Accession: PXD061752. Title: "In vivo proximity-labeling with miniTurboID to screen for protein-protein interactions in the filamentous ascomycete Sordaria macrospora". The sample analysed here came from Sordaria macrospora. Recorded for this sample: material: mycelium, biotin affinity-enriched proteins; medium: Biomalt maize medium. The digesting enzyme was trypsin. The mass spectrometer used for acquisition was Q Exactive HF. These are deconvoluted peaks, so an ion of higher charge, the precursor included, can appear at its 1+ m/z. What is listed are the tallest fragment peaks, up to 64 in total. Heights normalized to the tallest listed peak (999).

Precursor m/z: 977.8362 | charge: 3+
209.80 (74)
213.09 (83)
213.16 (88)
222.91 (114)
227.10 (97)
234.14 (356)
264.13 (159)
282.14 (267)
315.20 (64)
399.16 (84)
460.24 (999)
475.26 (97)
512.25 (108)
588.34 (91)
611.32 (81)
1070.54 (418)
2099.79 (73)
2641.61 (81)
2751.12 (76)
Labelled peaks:
- int PD, 213.09
- b2, 213.16
- int PE, 227.10
- y2, 234.14
- int PDW, 399.16
- y4, 460.24
- b4, 475.26
- int LPDW, 512.25
- b5, 588.34
- int PDWLV, 611.32
- y9, 1070.54
Top candidate: VIFDLLNGEYADVPTTLPDWLVPESK, 0.60
Measured neutral mass: 2930.487 Da